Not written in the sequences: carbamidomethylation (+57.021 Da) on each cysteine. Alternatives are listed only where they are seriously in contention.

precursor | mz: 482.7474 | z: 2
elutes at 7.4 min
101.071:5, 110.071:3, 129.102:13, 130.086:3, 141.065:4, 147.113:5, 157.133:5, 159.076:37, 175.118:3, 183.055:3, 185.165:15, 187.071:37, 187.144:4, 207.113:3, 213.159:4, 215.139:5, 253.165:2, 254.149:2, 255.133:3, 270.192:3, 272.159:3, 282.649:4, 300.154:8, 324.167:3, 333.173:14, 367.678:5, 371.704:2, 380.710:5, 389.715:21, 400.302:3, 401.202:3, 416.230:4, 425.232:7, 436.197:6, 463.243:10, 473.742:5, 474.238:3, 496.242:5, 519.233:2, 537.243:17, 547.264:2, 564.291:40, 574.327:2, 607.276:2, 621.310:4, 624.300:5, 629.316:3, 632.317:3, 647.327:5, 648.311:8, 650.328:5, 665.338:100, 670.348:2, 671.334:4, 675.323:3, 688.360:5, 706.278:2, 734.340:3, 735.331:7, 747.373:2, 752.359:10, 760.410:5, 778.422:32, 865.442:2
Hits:
- DALTTCRK	99%
Precursor mass error: -0.5 ppm
Protein: Macrophage mannose receptor 1 (MRC1, P22897)
Position in protein: 386-393
Taxon: Homo sapiens
Observed mass: 963.480 Da
Order not shown by the fragments: C6-R7
Fragment matches:
101.071:5 [unknown], 110.071:3 [unknown], 129.102:13 [y1-H2O], 130.086:3 [y1-NH3], 141.065:4 [unknown], 147.113:5 [y1], 157.133:5 [unknown], 159.076:37 [a2], 175.118:3 [unknown], 183.055:3 [unknown], 185.165:15 [unknown], 187.071:37 [b2], 187.144:4 [int. LT-CO], 207.113:3 [unknown], 213.159:4 [unknown], 215.139:5 [int. LT], 253.165:2 [unknown], 254.149:2 [unknown], 255.133:3 [unknown], 270.192:3 [unknown], 272.159:3 [a3], 282.649:4 [y4++], 300.154:8 [b3], 324.167:3 [y5-H2O++], 333.173:14 [y5++], 367.678:5 [unknown], 371.704:2 [unknown], 380.710:5 [y6-H2O++], 389.715:21 [y6++], 400.302:3 [unknown], 401.202:3 [b4], 416.230:4 [y7-H2O++], 425.232:7 [y7++], 436.197:6 [unknown], 463.243:10 [y3], 473.742:5 [parent-H2O++], 474.238:3 [parent-NH3++], 496.242:5 [unknown], 519.233:2 [int. TTCR], 537.243:17 [unknown], 547.264:2 [y4-NH3], 564.291:40 [y4], 574.327:2 [unknown], 607.276:2 [unknown], 621.310:4 [unknown], 624.300:5 [unknown], 629.316:3 [unknown], 632.317:3 [unknown], 647.327:5 [y5-H2O], 648.311:8 [y5-NH3], 650.328:5 [unknown], 665.338:100 [y5], 670.348:2 [unknown], 671.334:4 [unknown], 675.323:3 [unknown], 688.360:5 [unknown], 706.278:2 [unknown], 734.340:3 [unknown], 735.331:7 [unknown], 747.373:2 [unknown], 752.359:10 [unknown], 760.410:5 [y6-H2O], 778.422:32 [y6], 865.442:2 [unknown]

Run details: Species sampled: Homo sapiens. Recorded for this sample: material: right atrium biopsy; clinical group: mitral valve regurgitation; fraction: 11. Enzymatic digestion was performed using trypsin. How were the spectra acquired? On Q Exactive, using HCD.